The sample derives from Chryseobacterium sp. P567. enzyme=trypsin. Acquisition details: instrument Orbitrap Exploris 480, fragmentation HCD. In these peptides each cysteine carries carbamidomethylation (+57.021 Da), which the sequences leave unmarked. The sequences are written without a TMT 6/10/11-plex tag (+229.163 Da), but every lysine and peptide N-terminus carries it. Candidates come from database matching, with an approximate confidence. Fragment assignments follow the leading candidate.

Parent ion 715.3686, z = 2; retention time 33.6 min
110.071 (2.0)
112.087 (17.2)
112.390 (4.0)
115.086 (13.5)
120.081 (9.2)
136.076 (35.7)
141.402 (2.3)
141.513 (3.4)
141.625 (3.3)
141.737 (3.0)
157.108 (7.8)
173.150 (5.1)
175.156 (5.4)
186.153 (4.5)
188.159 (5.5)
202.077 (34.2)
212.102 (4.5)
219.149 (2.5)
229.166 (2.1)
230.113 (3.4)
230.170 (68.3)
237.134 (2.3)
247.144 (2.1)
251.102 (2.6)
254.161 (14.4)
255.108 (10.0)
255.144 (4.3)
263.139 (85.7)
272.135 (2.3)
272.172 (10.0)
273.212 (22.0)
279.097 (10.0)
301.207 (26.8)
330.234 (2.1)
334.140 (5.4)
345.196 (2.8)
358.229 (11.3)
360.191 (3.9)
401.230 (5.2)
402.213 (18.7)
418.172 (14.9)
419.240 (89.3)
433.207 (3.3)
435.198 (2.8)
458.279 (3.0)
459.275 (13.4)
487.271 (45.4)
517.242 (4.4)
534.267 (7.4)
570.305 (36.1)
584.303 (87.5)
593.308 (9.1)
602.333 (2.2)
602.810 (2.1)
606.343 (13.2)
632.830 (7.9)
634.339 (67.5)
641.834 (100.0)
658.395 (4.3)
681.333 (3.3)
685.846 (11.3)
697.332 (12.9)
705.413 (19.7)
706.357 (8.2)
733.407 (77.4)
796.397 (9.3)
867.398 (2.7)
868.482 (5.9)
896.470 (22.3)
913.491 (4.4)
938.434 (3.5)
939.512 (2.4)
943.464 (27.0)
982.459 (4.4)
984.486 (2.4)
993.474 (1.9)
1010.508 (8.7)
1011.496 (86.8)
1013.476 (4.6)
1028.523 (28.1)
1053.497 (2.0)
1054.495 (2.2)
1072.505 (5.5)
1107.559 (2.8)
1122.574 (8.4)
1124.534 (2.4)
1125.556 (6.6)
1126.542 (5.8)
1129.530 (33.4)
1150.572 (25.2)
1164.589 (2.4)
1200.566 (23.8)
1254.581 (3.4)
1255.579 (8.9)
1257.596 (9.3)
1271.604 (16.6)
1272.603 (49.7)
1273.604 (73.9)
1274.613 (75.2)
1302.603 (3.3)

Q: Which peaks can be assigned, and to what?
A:
* 263.139 = y2 +PF
* 419.240 = y3 +R
* 534.267 = y4 +D
* 697.332 = y5 +Y
* 796.397 = y6 +V
* 943.464 = y7 +F
* 1072.505 = y8 +E
* 1129.530 = y9 +G
* 301.207 = b1 +A
* 358.229 = b2 +G
* 487.271 = b3 +E
* 634.339 = b4 +F
* 733.407 = b5 +V
* 896.470 = b6 +Y
* 1011.496 = b7 +D
* 584.303 = b8++ +R
* 632.830 = b9++ +P
* 401.230 = y3-H2O
* 402.213 = y3-NH3
* 517.242 = y4-NH3
* 1054.495 = y8-H2O
* 1150.572 = b8-NH3
* 273.212 = a1
* 330.234 = a2
* 459.275 = a3
* 606.343 = a4
* 705.413 = a5
* 868.482 = a6
* 706.357 = p-H2O++
* 219.149 = internal FV-CO
* 247.144 = internal FV
* 251.102 = internal YD-CO
* 254.161 = internal RP
* 272.135 = internal DR
* 279.097 = internal YD
* 334.140 = internal GEF
* 433.207 = internal GEFV
* 435.198 = internal YDR
* 112.087 = R-NH3 immonium
* 120.081 = F immonium
* 136.076 = Y immonium
* 230.170 = intact tag

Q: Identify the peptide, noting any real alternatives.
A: AGEFVYDRPF
Confidence: almost certain

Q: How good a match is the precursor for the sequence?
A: -1.0 ppm, based on a calculated m/z of 715.3693.